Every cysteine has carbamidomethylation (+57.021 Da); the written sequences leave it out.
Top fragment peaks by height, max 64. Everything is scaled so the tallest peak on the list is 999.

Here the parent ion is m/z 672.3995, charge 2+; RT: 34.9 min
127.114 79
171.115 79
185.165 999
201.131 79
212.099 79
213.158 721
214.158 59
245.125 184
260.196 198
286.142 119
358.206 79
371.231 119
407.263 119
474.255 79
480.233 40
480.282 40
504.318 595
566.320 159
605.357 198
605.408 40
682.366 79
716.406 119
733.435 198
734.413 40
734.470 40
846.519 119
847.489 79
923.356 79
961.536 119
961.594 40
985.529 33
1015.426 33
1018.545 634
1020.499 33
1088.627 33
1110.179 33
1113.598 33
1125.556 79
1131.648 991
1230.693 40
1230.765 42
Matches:
#1 IVLGDLQTPFIK, probability 99%
Mods: none; Elemental formula: C64H106N14O17; Share of listed intensity explained: 79%; Backbone bonds with an ion: 10 of 11; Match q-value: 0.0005; Measured neutral mass: 1342.784 Da
Interpreted peaks: 185.165 (a2) | 213.158 (b2) | 245.125 (PF internal) | 260.196 (y2) | 358.206 (y6-H2O^2+) | 407.263 (y3) | 480.282 (b5-H2O) | 504.318 (y4) | 566.320 (y10^2+) | 605.357 (y5) | 716.406 (y6-NH3) | 733.435 (y6) | 846.519 (y7) | 961.536 (y8) | 1018.545 (y9) | 1131.648 (y10) | 1230.693 (y11)

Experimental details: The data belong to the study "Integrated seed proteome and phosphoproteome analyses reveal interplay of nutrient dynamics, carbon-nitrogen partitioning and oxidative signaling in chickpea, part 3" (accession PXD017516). The sample comes from Cicer arietinum. Digestion protease: trypsin. MS instrument: TripleTOF 6600.